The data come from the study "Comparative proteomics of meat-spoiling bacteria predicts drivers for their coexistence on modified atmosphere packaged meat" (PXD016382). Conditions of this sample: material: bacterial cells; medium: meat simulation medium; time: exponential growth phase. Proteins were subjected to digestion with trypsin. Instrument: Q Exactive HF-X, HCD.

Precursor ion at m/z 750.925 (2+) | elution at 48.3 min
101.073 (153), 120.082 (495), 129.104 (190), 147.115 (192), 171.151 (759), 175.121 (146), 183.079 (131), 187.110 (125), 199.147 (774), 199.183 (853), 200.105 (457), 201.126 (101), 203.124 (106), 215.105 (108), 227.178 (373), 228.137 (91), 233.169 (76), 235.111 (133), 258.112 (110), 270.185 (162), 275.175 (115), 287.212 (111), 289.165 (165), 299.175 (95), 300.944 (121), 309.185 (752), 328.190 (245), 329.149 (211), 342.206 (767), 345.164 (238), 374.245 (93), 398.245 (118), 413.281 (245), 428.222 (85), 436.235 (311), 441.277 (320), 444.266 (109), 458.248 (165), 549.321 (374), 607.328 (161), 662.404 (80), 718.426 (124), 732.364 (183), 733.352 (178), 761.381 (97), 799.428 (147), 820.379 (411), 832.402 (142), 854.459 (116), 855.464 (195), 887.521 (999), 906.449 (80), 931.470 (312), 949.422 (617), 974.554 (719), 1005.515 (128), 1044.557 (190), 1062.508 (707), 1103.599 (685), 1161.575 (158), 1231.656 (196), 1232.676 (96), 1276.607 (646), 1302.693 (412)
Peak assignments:
175.121 y1 +R
289.165 y2 +N
436.235 y3 +F
549.321 y4 +L
662.404 y5 +I
887.521 y7 +PQ
444.266 y7++
974.554 y8 +S
1103.599 y9 +E
1231.656 y10 +Q
1302.693 y11 +A
199.147 b2 +VV
270.185 b3 +A
398.245 b4 +Q
607.328 y10-H2O++
171.151 a2
299.175 internal VAQ
329.149 internal AQE
428.222 internal VAQE
101.073 imm. Q
120.082 imm. F
Shortlist:
  VVAQESPQILFNR (prob. 0.99)
Mods: none | Share of listed intensity explained: 40% | Bonds covered: 10 of 12 | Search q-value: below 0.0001 | Measured neutral mass: 1499.835 Da | Order taken from the database: P7-Q8